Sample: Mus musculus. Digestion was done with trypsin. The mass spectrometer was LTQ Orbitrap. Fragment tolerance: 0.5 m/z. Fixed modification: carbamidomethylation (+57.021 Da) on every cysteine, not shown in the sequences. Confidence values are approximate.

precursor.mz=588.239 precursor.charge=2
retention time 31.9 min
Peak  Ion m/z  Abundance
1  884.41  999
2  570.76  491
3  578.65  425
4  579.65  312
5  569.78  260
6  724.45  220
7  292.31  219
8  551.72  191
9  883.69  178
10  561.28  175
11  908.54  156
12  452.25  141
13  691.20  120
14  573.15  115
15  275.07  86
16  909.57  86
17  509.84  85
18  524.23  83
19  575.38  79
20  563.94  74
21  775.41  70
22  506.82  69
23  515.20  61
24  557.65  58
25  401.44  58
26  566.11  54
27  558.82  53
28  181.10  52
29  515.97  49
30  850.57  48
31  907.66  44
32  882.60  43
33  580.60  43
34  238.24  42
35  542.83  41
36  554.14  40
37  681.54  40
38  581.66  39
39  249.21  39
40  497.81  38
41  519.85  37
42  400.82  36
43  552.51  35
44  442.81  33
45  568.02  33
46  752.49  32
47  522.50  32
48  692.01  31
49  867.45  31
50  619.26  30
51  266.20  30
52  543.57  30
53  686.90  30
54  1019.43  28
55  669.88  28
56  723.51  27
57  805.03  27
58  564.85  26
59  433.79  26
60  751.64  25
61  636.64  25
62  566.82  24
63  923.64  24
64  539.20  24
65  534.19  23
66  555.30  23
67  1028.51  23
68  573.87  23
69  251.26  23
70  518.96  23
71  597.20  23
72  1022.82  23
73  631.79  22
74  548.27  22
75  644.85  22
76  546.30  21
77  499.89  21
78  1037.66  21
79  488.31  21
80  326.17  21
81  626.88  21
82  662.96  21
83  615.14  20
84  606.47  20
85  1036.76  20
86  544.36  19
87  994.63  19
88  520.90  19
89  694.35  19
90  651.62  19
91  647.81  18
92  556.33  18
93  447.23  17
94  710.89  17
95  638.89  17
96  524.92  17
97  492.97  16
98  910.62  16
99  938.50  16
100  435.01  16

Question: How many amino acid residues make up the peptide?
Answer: Length: 8 residues.

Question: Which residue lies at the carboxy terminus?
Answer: The residue is arginine (R).

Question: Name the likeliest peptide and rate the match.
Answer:
#1 YQCYCYGR[Label:13C(6)]	secure, 99%

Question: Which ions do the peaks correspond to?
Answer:
181.10	y1
238.24	y2
275.07	b2-17
292.31	b2
401.44	y3
452.25	b3
561.28	y4
724.45	y5
775.41	b5
867.45	y6-17
884.41	y6

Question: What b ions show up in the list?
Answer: b2, b3 and b5.